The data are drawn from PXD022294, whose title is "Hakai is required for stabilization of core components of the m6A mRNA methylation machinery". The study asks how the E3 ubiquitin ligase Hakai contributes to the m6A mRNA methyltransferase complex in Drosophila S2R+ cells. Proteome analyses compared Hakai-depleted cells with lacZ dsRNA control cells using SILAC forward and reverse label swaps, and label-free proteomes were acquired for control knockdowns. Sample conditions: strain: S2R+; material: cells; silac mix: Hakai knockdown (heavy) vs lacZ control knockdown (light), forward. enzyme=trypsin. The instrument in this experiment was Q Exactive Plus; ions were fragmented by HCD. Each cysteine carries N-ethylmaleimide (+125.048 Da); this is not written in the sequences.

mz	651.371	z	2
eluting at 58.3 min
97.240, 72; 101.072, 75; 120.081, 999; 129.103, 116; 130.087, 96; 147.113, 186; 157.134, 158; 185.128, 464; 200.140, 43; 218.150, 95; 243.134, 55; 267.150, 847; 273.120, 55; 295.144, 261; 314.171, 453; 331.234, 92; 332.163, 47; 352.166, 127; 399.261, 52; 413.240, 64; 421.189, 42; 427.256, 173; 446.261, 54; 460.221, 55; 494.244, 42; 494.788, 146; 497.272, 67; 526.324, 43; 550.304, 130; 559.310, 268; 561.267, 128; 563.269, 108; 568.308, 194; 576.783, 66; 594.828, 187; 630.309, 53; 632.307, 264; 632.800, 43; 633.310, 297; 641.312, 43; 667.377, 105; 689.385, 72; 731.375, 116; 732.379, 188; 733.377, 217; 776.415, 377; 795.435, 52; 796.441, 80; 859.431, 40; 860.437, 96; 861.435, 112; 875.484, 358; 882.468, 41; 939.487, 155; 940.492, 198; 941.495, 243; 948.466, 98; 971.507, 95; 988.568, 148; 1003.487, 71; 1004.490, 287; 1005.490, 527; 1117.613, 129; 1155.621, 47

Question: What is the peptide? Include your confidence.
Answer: LAELVSKDDLAK
Probability correct: 0.99

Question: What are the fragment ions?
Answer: 147.113 y1+ +K, 218.150 y2+ +A, 331.234 y3+ +L, 446.261 y4+ +D, 689.385 y6+ +KD, 776.415 y7+ +S, 875.484 y8+ +V, 988.568 y9+ +L, 494.788 y9++, 1117.613 y10+ +E, 559.310 y10++, 594.828 y11++ +A, 185.128 b2+ +LA, 314.171 b3+ +E, 427.256 b4+ +L, 526.324 b5+ +V, 971.507 b9+, 1155.621 b11+ +LA, 129.103 y1-H2O+, 130.087 y1-NH3+, 200.140 y2-H2O+, 550.304 y10-H2O++, 157.134 a2+, 399.261 a4+, 413.240 internal AELV

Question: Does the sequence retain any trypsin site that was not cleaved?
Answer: 1; cleavage was missed after K7.